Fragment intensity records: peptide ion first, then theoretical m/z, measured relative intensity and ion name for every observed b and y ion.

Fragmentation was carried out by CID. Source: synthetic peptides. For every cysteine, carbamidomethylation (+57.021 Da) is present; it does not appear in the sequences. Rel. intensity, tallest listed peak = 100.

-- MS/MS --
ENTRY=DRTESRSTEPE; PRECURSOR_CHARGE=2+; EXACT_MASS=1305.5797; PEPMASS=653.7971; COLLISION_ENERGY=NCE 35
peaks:
• 596.28=100 y10++
• 531.74=49 b9++
• 805.37=11 y7
• 245.11=9 y2
• 502.23=8 b4
• 589.26=8 b5
• 518.23=6 y9++
• 1035.46=6 y9
• 1062.48=5 b9
• 580.27=4 b10++
• 373.18=3 b3
• 467.71=3 y8++
• 933.44=3 b8
• 562.24=2 y5
• 745.36=2 b6
• 934.41=2 y8
• 272.14=1 b2
• 403.19=1 y7++

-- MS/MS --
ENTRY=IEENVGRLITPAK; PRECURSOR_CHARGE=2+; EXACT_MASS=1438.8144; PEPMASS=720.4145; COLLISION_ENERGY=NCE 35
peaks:
• 1125.63=100 b10
• 1024.58=61 b9
• 599.35=60 y11++
• 315.20=44 y3
• 416.25=30 y4
• 855.54=22 y8
• 1293.72=21 b12
• 663.87=15 y12++
• 534.83=12 y10++
• 798.41=10 b7
• 1222.68=10 b11
• 911.49=9 b8
• 642.31=8 b6
• 954.61=7 y9
• 372.18=6 b3
• 1068.65=6 y10
• 585.29=5 b5
• 647.36=5 b12++
• 1197.69=5 y11
• 218.15=4 y2
• 243.13=4 b2
• 512.79=4 b9++
• 529.33=4 y5
• 611.84=4 b11++
• 456.25=3 b8++
• 486.22=3 b4
• 563.32=3 b10++
• 477.81=2 y9++
• 399.76=1 y7++
• 428.27=1 y8++

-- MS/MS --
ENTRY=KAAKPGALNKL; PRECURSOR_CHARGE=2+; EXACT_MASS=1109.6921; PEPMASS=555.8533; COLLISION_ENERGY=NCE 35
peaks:
• 490.31=100 b10++
• 712.44=53 y7
• 491.81=31 y10++
• 399.27=30 b4
• 851.51=25 b9
• 982.60=17 y10
• 737.47=16 b8
• 911.57=15 y9
• 260.20=9 y2
• 426.26=8 b9++
• 200.14=7 b2
• 271.18=6 b3
• 624.38=6 b7
• 374.24=5 y3
• 456.29=5 y9++
• 840.53=5 y8
• 487.32=4 y4
• 496.32=3 b5
• 979.60=3 b10
• 356.72=2 y7++
• 615.38=2 y6

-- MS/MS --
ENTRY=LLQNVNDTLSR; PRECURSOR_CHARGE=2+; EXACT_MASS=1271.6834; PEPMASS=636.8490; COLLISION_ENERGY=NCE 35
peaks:
• 705.35=100 y6
• 523.76=85 y9++
• 918.46=61 y8
• 568.35=29 b5
• 1046.52=26 y9
• 804.42=22 y7
• 476.28=17 y4
• 591.31=16 y5
• 580.31=15 y10++
• 262.15=13 y2
• 355.23=10 b3
• 375.24=9 y3
• 227.18=7 b2
• 469.28=6 b4
• 797.42=6 b7
• 1011.55=5 b9
• 682.39=3 b6
• 898.46=2 b8
• 1098.58=2 b10

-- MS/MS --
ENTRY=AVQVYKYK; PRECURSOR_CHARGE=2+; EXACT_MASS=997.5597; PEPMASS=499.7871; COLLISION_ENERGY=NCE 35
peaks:
• 414.73=100 y6++
• 700.40=81 y5
• 828.46=74 y6
• 601.33=69 y4
• 299.17=44 b3
• 171.11=22 b2
• 464.27=22 y7++
• 310.18=18 y2
• 398.24=16 b4
• 852.46=13 b7
• 561.30=10 b5
• 438.27=9 y3
• 689.40=3 b6
• 147.11=2 y1

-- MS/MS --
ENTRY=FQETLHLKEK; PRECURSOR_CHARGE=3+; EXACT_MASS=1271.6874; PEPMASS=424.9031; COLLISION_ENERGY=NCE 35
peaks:
• 499.28=100 b8++
• 563.32=39 y9++
• 276.16=37 y2
• 259.17=16 y4++
• 434.77=12 y7++
• 517.33=8 y4
• 327.70=4 y5++
• 378.69=4 b6++
• 404.25=4 y3
• 405.18=4 b3
• 384.24=3 y6++
• 654.39=3 y5
• 869.45=3 b7
• 147.11=1 y1